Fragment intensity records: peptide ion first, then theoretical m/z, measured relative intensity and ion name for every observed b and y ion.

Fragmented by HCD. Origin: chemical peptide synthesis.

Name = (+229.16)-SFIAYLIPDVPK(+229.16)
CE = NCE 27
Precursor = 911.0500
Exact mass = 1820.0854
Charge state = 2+
#ProductMz | Abundance [%] | Ion
784.477 | 100 | y5
1037.623 | 57 | b7
473.328 | 55 | y2
572.397 | 51 | y3
924.539 | 37 | b6
811.455 | 21 | b5
897.561 | 21 | y6
577.355 | 20 | b3
648.392 | 20 | b4
1249.703 | 12 | b9
464.271 | 9 | b2
1010.645 | 9 | y7
376.276 | 5 | y1
1173.708 | 5 | y8
1244.745 | 5 | y9
1348.771 | 5 | b10
317.202 | 4 | b1
687.424 | 2 | y4
1357.829 | 1 | y10

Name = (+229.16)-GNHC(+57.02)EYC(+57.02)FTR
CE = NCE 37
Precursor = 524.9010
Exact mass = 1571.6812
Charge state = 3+
#ProductMz | Abundance [%] | Ion
401.235 | 100 | b2
746.329 | 73 | y5
538.294 | 63 | b3
875.372 | 54 | y6
583.266 | 49 | y4
175.119 | 47 | y1
1035.402 | 38 | y7
269.650 | 33 | b3 2+
414.187 | 30 | b5 2+
349.666 | 26 | b4 2+
423.235 | 21 | y3
276.167 | 11 | y2
495.719 | 10 | b6 2+
287.192 | 8 | b1
575.734 | 4 | b7 2+
698.324 | 4 | b4
827.367 | 4 | b5
586.734 | 3 | y8 2+
292.136 | 2 | y4 2+
373.668 | 2 | y5 2+
518.205 | 2 | y7 2+

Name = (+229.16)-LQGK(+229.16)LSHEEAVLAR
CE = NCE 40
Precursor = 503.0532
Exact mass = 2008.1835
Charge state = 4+
#ProductMz | Abundance [%] | Ion
543.358 | 100 | b6 2+
529.346 | 75 | y5
443.300 | 65 | b4 2+
499.842 | 54 | b5 2+
658.388 | 41 | y6
175.119 | 35 | y1
787.431 | 34 | y7
359.240 | 25 | y3
458.309 | 22 | y4
494.289 | 15 | b9 3+
611.887 | 15 | b7 2+
451.275 | 14 | b8 3+
246.156 | 12 | y2
343.254 | 12 | b1
494.626 | 11 | y11 3+
408.261 | 7 | b7 3+
471.313 | 7 | b2
517.968 | 7 | b10 3+
924.490 | 6 | y8
462.749 | 4 | y8 2+
1011.522 | 4 | y9
676.409 | 3 | b8 2+
740.930 | 3 | b9 2+
741.435 | 3 | y11 2+
776.448 | 3 | b10 2+
885.592 | 3 | b4
769.946 | 2 | y12 2+
265.176 | 1 | y5 2+
1085.708 | 1 | b6
1124.606 | 1 | y10

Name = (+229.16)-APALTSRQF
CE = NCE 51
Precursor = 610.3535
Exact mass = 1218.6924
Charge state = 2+
#ProductMz | Abundance [%] | Ion
469.297 | 100 | b3
301.207 | 77 | b1
582.381 | 32 | b4
398.260 | 21 | b2
166.086 | 15 | y1
919.500 | 8 | y8
294.145 | 6 | y2
537.278 | 6 | y4
683.429 | 6 | b5
450.246 | 5 | y3
638.326 | 5 | y5
751.410 | 5 | y6
822.447 | 5 | y7
770.461 | 4 | b6

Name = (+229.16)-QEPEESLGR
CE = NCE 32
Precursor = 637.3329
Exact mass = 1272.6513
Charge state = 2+
#ProductMz | Abundance [%] | Ion
787.394 | 100 | y7
487.271 | 94 | b2
432.257 | 45 | y4
842.409 | 45 | b5
358.229 | 43 | b1
916.437 | 40 | y8
713.367 | 36 | b4
561.299 | 35 | y5
175.119 | 29 | y1
929.441 | 29 | b6
1099.547 | 25 | b8
1042.525 | 19 | b7
232.140 | 8 | y2
345.224 | 4 | y3
584.324 | 2 | b3
690.342 | 2 | y6

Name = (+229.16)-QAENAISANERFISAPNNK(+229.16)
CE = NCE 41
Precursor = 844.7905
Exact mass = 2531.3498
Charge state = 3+
#ProductMz | Abundance [%] | Ion
358.229 | 100 | b1
701.414 | 90 | y4
743.389 | 87 | b5
672.351 | 64 | b4
376.276 | 41 | y1
856.473 | 40 | b6
558.308 | 38 | b3
429.266 | 35 | b2
859.484 | 29 | y6
490.319 | 28 | y2
943.505 | 20 | b7
604.362 | 17 | y3
120.081 | 13 | imm(F)
638.372 | 12 | y9 2+
707.368 | 9 | b11 2+
351.211 | 8 | y4 2+
1119.636 | 8 | y8
880.960 | 7 | b14 2+
916.479 | 7 | b15 2+
1014.542 | 7 | b8
1128.585 | 7 | b9
972.568 | 6 | y7
1088.071 | 6 | y18 2+
759.915 | 5 | y11 2+
988.032 | 5 | y16 2+

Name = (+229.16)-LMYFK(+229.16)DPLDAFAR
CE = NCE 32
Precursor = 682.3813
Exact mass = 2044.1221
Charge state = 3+
#ProductMz | Abundance [%] | Ion
628.859 | 100 | b6 2+
789.425 | 55 | y7
791.441 | 40 | b9 2+
464.262 | 29 | y4
175.119 | 10 | y1
826.960 | 9 | b10 2+
851.945 | 8 | y12 2+
343.254 | 7 | b1
900.494 | 7 | b11 2+
936.013 | 7 | b12 2+
571.346 | 5 | b5 2+
786.425 | 5 | y11 2+
474.295 | 4 | b2
637.358 | 3 | b3
677.386 | 3 | b7 2+
704.893 | 3 | y10 2+
733.928 | 3 | b8 2+
904.452 | 2 | y8
579.289 | 1 | y5
631.359 | 1 | y9 2+
784.427 | 1 | b4

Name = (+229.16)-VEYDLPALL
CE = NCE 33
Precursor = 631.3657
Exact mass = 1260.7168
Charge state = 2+
#ProductMz | Abundance [%] | Ion
849.456 | 100 | b5
736.371 | 67 | b4
1017.545 | 50 | b7
245.186 | 22 | y2
413.276 | 12 | y4
946.508 | 6 | b6
458.281 | 5 | b2
132.102 | 3 | y1
329.239 | 3 | b1
621.345 | 3 | b3
1130.630 | 2 | b8

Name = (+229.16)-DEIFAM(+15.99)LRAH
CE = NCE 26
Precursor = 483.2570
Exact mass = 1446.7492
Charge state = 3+
#ProductMz | Abundance [%] | Ion
587.324 | 100 | b3
474.240 | 52 | b2
156.077 | 49 | y1
734.392 | 37 | b4
496.299 | 35 | y4
714.372 | 34 | y6
643.334 | 32 | y5
646.847 | 31 | b9 2+
357.689 | 27 | y6 2+
431.224 | 23 | y7 2+
383.215 | 15 | y3
805.429 | 14 | b5
611.329 | 13 | b8 2+
322.171 | 11 | y5 2+
861.440 | 7 | y7
227.114 | 6 | y2
345.197 | 4 | b1
248.653 | 3 | y4 2+
487.766 | 3 | y8 2+
952.465 | 2 | b6